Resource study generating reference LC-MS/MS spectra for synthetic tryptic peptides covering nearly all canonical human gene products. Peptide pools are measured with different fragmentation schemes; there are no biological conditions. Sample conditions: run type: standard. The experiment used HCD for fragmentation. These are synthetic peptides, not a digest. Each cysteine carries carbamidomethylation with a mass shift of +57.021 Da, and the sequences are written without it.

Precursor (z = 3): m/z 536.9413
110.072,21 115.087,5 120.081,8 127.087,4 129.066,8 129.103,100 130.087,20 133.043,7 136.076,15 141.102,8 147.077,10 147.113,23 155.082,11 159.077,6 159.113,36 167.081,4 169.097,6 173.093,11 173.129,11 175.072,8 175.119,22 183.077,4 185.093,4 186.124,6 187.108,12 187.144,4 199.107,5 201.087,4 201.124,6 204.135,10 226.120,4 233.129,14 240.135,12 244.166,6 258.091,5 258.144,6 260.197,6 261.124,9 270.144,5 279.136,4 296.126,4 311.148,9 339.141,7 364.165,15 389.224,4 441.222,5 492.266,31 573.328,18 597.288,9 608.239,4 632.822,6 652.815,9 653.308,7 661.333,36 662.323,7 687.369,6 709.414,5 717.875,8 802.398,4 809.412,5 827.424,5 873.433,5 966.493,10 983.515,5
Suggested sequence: SSLGGSHPCPQLGRR
Reliability: 90%
Other candidates: none in contention
Mods: only the fixed ones; Monoisotopic mass: 1607.7951 Da; Matched intensity: 32%; Bonds covered: 5 of 14
Annotation:
175.119  y1 +R
983.515  y8
492.266  y8++
632.822  y11++ +GSH
661.333  y12++ +G
441.222  y12+++
717.875  y13++ +L
175.072  b2 +SS
709.414  y6-NH3
966.493  y8-NH3
652.815  y12-NH3++
270.144  b3-H2O
147.077  a2
240.135  int(SLG-H2O)
258.144  int(SLG)
339.141  int(GGSH)
653.308  int(PCPQLG)
110.072  imm H
133.043  imm C(cam)